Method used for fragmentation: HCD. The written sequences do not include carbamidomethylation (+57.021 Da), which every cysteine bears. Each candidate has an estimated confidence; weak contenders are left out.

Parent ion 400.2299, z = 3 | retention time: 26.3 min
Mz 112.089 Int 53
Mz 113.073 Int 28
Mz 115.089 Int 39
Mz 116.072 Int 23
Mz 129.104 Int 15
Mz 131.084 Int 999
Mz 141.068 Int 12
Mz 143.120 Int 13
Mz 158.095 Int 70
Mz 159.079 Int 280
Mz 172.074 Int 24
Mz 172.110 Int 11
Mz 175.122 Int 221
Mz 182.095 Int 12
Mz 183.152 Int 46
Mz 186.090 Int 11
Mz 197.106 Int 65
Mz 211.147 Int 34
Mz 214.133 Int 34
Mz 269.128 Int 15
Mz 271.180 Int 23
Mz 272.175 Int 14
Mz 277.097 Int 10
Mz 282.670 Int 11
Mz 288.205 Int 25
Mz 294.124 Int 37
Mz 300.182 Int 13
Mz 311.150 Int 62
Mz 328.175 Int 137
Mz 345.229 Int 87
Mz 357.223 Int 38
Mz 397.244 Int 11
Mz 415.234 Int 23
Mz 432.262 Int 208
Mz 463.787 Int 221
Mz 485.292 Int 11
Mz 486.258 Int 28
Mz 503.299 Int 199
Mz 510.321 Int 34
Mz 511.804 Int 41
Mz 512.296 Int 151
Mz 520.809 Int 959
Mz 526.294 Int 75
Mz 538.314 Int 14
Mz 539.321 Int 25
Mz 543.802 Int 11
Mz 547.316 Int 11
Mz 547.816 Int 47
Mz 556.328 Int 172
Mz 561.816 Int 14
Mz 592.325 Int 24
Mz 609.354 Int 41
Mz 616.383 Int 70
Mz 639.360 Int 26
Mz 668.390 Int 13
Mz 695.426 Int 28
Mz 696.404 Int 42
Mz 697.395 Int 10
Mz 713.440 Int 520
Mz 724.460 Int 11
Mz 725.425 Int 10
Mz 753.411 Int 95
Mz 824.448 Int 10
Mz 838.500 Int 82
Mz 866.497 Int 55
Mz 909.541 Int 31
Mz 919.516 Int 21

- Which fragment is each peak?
  175.122 -> y1; 288.205 -> y2; 345.229 -> y3; 432.262 -> y4; 503.299 -> y5; 616.383 -> y6; 713.440 -> y7; 357.223 -> y7++; 463.787 -> y9++; 520.809 -> y10++; 556.328 -> y11++; 159.079 -> b2; 158.095 -> y1-NH3; 271.180 -> y2-NH3; 415.234 -> y4-NH3; 485.292 -> y5-H2O; 300.182 -> y6-NH3++; 695.426 -> y7-H2O; 909.541 -> y9-NH3; 511.804 -> y10-H2O++; 512.296 -> y10-NH3++; 547.816 -> y11-NH3++; 141.068 -> b2-H2O; 131.084 -> a2; 172.074 -> internal-NG; 183.152 -> internal-PL-CO; 186.090 -> internal-AN; 211.147 -> internal-PL; 214.133 -> internal-GR; 328.175 -> internal-NGR; 112.089 -> immonium R-NH3

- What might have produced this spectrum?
  SANGRPLASGIR (prob. 99%)

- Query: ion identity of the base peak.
  m/z 131.084 = a2; the first 2 residues (SA), charge 1+, minus CO.

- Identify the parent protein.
  Metastasis-associated protein MTA2 (MTA2, O94776), residues 573 to 584.

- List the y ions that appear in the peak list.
  y1, y2, y3, y4, y5, y6, y7, y9, y10 and y11.